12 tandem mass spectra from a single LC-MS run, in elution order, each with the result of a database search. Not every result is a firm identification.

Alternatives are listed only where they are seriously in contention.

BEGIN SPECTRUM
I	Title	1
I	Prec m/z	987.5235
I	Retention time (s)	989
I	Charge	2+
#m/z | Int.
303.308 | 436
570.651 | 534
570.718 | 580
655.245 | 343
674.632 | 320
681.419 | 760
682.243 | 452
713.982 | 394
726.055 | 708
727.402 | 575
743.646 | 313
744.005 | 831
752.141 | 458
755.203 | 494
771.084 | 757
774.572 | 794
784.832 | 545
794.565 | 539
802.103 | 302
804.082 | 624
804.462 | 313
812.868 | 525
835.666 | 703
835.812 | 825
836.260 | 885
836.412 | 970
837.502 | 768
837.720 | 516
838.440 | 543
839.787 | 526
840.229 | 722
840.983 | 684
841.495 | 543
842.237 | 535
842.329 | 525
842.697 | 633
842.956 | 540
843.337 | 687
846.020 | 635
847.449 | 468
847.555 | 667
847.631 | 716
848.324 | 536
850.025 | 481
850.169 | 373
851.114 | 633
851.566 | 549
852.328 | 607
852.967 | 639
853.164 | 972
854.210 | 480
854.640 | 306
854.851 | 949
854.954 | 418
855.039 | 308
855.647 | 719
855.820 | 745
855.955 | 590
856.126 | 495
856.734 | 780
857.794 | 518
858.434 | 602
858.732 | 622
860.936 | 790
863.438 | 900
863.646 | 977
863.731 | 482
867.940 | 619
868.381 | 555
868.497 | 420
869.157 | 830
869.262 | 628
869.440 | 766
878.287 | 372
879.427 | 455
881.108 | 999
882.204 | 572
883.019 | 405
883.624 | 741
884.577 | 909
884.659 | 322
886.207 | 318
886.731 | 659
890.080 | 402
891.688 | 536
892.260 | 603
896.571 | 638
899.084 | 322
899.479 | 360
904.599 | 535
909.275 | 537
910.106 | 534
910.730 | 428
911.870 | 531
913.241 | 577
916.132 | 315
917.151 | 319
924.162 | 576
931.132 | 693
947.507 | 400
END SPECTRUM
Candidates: no peptide assigned

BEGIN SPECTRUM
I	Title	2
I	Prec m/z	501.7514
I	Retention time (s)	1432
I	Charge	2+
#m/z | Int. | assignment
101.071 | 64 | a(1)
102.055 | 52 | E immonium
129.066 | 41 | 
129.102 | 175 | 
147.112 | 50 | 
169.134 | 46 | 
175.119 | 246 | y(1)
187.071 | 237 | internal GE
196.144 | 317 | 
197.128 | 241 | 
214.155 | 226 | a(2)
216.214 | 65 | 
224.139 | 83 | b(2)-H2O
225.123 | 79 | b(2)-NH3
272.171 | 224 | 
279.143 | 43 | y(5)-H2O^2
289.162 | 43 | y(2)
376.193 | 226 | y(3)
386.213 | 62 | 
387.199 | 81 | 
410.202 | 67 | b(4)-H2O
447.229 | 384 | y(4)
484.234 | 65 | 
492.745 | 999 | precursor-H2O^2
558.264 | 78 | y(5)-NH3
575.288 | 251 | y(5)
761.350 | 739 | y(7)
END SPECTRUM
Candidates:
1. QLGEQASNR 0.99
Modified residues: none | Elemental formula: C39H67N15O16 | Cleavages seen: 6 of 8

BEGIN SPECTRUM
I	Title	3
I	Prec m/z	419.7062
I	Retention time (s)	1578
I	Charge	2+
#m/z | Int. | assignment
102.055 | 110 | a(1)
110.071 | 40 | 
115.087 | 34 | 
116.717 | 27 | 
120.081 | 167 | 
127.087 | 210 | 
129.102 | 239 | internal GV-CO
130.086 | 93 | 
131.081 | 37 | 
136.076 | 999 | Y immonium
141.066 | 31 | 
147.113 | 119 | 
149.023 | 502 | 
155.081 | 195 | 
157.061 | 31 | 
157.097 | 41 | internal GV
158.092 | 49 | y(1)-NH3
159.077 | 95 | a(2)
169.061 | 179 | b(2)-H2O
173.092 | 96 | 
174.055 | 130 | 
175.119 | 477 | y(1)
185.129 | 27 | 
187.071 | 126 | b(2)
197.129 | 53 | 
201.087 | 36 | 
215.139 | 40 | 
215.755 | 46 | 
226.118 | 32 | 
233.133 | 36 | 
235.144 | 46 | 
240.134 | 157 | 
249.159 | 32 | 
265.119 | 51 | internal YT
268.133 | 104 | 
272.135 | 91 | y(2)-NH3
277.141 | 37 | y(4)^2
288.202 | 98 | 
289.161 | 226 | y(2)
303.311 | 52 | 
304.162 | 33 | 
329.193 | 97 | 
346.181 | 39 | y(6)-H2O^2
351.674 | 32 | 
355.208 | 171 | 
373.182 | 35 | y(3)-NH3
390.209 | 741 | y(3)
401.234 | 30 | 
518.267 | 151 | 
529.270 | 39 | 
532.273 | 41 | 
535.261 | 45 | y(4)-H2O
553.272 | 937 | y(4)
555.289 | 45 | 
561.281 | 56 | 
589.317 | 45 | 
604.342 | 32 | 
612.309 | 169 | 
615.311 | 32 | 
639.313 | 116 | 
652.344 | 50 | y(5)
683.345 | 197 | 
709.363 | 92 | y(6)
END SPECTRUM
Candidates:
1. EGVYTNR 0.98
Modified residues: none | Elemental formula: C35H55N11O13 | Cleavages seen: 6 of 6 | Protein: Calsyntenin-2 (CLSTN2, A0A2B4S5H8)

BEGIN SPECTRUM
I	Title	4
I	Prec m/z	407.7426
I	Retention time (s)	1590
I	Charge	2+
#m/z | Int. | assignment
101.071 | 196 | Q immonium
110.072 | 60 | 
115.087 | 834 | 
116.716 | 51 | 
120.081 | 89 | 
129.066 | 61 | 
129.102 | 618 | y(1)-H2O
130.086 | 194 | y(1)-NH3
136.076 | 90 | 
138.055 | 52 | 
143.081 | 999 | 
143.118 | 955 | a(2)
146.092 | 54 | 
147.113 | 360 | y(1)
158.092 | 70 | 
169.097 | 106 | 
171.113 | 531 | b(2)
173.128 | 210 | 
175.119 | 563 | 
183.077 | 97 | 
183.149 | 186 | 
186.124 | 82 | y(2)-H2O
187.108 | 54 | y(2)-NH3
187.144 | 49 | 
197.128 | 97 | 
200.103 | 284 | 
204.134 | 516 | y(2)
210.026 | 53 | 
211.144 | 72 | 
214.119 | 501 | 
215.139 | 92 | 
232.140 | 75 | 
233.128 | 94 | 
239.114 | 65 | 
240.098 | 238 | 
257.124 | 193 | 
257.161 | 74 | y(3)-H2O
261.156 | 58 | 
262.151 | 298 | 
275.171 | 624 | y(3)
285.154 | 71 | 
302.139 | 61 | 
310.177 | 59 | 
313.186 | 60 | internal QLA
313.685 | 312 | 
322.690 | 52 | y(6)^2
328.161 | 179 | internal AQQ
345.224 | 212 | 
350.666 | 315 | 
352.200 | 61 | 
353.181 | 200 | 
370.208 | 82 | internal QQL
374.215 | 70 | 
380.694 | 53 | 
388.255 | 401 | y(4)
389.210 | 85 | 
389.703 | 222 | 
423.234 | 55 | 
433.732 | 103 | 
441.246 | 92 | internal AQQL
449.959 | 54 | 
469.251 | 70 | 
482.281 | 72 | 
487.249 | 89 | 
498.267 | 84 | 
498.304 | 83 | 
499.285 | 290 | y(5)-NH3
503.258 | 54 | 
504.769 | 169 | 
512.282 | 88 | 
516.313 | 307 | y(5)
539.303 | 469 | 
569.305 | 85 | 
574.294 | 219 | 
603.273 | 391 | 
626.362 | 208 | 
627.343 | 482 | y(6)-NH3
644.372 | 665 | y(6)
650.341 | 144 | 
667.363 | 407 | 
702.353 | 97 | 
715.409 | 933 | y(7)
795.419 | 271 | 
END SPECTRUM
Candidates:
1. VAQQLAGK 0.99
Modified residues: none | Elemental formula: C35H63N11O11 | Cleavages seen: 7 of 7

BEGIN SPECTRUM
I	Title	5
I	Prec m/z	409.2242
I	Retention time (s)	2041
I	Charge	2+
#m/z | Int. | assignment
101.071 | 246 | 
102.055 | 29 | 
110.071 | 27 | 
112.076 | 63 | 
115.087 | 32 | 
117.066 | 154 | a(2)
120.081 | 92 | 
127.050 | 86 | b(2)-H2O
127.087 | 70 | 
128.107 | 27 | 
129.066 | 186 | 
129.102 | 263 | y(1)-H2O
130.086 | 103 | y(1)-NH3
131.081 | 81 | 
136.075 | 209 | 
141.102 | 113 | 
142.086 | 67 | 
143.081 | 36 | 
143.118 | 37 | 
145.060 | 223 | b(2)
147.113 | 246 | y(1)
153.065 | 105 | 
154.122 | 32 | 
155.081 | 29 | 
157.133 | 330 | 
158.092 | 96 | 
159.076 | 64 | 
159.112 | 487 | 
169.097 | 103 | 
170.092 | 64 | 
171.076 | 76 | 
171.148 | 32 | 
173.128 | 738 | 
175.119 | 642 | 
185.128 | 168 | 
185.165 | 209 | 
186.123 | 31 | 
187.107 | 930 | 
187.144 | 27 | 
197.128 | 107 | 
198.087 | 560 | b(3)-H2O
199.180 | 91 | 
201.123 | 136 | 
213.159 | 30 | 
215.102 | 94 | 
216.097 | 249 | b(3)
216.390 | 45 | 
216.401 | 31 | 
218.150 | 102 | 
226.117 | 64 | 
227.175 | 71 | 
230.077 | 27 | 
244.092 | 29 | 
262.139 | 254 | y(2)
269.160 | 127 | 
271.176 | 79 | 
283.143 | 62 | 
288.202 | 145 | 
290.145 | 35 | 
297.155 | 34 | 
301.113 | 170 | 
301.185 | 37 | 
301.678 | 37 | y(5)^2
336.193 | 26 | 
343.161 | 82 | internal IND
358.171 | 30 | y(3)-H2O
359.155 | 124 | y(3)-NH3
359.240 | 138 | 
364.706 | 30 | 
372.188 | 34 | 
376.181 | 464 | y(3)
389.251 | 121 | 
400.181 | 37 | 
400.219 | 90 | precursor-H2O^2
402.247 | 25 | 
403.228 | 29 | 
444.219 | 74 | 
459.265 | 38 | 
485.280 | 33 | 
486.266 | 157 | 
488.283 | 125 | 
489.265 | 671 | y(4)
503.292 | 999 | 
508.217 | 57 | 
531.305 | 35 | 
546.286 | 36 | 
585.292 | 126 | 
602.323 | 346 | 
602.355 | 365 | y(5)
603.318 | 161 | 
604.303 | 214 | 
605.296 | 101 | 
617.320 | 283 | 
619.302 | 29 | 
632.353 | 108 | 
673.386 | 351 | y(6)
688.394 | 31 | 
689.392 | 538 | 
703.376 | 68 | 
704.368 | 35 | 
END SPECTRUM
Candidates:
1. GSALINDK 0.90
Modified residues: none | Elemental formula: C34H60N10O13 | Cleavages seen: 6 of 7

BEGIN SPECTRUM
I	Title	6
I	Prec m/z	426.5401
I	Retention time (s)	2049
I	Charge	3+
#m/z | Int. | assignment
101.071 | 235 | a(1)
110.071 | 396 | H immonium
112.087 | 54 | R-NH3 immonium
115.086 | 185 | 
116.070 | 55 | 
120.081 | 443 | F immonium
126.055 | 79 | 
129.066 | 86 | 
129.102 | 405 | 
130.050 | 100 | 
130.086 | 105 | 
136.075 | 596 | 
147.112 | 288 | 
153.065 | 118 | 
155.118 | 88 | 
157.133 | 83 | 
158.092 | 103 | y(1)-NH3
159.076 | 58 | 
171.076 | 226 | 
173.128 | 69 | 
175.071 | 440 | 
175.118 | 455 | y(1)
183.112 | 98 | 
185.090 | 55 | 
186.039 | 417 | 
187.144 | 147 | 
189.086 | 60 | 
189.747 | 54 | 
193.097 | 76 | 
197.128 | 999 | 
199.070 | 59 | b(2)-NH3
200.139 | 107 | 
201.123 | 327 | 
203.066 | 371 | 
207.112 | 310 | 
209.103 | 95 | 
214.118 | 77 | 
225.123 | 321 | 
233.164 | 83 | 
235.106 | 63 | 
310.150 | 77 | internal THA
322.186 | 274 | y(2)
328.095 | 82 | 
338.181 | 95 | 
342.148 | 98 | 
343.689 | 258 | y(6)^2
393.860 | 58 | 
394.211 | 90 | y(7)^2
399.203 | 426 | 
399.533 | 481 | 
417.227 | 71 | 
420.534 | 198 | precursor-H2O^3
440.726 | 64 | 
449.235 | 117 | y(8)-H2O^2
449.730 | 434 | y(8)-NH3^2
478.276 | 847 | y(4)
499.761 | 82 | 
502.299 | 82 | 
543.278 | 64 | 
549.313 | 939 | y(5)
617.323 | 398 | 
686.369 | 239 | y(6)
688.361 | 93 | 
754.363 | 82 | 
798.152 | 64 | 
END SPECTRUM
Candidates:
1. QSM(ox)QTHAGVFR 0.95
Modified residues: oxidation on M3 | Elemental formula: C53H84N18O17S | Cleavages seen: 6 of 10

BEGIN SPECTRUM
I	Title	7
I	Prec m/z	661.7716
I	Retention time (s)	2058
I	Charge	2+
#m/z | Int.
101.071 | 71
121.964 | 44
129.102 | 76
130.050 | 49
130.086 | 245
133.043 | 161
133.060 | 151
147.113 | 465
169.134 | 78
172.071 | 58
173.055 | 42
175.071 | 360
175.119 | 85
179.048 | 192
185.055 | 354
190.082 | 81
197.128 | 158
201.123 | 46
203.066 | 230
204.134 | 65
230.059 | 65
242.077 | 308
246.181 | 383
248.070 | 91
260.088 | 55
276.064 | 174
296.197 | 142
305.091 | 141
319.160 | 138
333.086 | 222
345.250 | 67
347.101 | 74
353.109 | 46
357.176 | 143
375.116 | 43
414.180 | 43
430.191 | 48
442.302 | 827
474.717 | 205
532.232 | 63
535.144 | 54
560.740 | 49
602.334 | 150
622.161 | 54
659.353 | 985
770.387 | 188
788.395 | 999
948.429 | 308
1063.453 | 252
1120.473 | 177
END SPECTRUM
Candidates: unassigned
Some peaks fit a peptide that may have been co-isolated: DSGNC(cam)EGC(cam)PVVK/2 at m/z 661.28, with 147.113: y(1), 203.066: b(2), 246.181: y(2), 260.088: b(3), 345.250: y(3), 442.302: y(4), 602.334: y(5), 659.353: y(6), 788.395: y(7), 948.429: y(8)

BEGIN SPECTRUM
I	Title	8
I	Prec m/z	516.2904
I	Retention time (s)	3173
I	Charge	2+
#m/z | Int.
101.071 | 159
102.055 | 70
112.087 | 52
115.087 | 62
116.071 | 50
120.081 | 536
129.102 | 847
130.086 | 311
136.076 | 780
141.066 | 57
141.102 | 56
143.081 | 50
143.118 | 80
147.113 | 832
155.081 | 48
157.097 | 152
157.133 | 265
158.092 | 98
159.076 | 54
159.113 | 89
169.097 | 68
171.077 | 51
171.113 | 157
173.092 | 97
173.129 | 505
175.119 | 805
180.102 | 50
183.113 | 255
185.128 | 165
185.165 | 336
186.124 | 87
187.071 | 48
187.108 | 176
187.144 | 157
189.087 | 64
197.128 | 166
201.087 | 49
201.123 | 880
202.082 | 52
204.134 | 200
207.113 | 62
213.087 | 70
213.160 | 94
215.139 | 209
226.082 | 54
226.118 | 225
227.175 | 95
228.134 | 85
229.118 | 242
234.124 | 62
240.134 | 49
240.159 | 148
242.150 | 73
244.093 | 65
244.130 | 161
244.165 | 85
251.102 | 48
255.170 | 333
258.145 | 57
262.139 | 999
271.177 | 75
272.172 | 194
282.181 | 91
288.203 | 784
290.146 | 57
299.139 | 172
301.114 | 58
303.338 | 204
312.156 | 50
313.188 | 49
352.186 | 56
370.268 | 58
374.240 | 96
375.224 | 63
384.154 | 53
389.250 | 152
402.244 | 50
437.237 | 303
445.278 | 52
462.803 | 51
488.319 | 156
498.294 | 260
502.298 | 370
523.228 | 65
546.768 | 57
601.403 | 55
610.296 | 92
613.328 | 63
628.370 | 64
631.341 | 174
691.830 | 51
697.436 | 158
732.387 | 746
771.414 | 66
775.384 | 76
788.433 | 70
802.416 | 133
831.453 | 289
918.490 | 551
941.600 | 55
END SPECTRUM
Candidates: no reliable match

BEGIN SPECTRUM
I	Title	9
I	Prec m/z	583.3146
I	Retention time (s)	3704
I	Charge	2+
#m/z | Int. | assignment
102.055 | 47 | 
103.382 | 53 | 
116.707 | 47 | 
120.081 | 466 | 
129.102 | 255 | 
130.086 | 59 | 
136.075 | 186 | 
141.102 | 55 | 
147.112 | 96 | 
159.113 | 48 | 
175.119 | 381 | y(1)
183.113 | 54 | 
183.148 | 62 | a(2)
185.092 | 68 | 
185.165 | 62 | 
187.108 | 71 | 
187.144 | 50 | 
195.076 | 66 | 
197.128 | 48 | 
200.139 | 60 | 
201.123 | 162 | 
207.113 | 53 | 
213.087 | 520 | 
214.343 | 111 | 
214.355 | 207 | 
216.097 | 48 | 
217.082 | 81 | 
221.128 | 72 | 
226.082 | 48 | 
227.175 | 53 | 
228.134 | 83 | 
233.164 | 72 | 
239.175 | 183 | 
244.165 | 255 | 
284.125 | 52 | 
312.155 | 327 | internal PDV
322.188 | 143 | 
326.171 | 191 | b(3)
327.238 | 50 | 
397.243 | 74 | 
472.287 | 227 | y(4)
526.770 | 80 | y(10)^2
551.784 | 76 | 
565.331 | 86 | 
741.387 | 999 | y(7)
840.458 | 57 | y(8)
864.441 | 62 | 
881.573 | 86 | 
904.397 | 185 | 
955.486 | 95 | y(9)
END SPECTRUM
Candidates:
1. IPDVPGDTPVR 0.95
Modified residues: none | Elemental formula: C51H84N14O17 | Cleavages seen: 6 of 10

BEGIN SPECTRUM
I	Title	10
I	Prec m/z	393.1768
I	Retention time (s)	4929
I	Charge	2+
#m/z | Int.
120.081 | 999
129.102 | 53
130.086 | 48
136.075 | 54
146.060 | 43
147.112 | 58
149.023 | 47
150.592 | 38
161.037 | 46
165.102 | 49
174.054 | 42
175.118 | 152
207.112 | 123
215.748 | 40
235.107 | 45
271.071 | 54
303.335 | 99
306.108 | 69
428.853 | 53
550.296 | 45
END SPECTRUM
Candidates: unidentified

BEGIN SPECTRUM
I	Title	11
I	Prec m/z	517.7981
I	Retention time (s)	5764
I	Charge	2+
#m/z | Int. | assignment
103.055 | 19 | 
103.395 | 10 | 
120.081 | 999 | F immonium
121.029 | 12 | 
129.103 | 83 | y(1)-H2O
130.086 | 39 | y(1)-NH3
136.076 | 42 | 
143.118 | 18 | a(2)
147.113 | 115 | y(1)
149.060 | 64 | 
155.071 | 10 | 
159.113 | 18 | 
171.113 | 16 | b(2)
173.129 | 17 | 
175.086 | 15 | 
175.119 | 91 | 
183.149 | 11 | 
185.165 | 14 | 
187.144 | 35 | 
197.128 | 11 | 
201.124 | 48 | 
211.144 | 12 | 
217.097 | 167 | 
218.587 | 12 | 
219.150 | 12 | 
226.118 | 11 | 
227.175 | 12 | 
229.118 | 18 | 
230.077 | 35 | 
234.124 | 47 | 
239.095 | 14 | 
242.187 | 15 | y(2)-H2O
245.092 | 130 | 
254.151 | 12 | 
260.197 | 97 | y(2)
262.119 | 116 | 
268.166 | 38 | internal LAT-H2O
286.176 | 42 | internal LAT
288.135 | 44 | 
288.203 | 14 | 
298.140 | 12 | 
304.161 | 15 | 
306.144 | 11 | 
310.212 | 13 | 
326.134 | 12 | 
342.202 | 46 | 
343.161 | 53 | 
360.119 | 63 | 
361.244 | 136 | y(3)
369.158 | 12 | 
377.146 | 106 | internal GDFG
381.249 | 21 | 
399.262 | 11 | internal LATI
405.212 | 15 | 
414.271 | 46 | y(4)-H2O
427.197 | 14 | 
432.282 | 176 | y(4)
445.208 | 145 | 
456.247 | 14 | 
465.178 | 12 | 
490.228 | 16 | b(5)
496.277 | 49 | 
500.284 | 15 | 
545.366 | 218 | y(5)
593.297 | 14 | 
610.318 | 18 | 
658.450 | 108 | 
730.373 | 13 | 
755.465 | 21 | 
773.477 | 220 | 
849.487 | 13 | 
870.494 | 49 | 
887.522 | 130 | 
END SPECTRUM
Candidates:
1. IGDFGLATIK 0.85
2. something else 0.15
Modified residues: none | Elemental formula: C48H79N11O14 | Cleavages seen: 6 of 9 | Protein: non-specific serine/threonine protein kinase (BRAF, A0A2B4S076)

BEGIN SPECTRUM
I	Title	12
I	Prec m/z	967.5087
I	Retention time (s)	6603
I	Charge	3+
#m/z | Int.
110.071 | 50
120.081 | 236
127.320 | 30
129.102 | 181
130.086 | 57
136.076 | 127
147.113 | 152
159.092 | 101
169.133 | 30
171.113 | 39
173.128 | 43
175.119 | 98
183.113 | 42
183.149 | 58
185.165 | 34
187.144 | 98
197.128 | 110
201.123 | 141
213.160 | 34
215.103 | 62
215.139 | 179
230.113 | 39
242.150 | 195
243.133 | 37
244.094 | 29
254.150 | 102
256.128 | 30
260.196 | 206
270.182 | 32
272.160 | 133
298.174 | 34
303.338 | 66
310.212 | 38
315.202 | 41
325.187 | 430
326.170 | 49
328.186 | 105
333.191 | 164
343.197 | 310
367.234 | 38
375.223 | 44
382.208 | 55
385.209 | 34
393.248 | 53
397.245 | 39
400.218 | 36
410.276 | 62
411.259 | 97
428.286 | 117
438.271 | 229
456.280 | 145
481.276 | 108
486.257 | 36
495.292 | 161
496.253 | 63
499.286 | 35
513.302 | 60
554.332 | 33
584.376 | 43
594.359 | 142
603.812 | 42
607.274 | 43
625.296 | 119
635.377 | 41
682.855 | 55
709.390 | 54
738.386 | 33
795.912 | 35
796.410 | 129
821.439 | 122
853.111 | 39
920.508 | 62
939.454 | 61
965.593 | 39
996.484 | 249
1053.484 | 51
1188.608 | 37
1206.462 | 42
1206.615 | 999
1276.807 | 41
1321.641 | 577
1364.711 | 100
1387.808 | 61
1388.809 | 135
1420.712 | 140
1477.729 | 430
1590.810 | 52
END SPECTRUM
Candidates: not identified

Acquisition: Digest: trypsin. Acquired on Q Exactive HF.